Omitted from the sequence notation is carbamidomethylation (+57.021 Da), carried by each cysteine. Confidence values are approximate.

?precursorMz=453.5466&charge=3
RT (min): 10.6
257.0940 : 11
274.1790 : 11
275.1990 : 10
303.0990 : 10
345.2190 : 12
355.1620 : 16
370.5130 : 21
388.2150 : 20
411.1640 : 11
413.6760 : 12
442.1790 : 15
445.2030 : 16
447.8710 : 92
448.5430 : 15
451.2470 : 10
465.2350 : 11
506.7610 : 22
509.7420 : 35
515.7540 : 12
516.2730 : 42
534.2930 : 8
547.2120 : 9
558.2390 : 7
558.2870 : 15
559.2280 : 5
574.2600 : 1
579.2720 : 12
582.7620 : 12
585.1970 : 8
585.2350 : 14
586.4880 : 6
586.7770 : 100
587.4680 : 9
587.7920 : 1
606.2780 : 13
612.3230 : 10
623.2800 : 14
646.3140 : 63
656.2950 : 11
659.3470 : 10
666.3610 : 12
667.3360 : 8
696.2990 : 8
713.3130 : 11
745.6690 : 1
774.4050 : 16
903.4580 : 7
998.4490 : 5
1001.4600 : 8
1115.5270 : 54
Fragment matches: 345.22 y(3), 646.31 y(6), 774.41 y(7), 903.46 y(8), 509.74 y(9) 2+, 1115.53 y(10), 586.78 y(11) 2+, 585.24 b(5), 713.31 b(6), 1001.46 y(9)-NH3, 696.30 b(6)-NH3, 447.87 precursor-NH3 3+
Best candidate: WGPDEKEGDAVR, probability 99%
Modifications: none; Molecular formula: C58H87N17O21; Calculated monoisotopic mass: 1357.6262 Da; Share of listed intensity explained: 49%; Cleavages seen: 7 of 11; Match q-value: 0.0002; Neutral mass: 1357.618 Da

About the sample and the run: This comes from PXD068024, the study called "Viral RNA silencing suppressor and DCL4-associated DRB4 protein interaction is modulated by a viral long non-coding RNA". The origin of the sample is Nicotiana benthamiana. Digested with trypsin.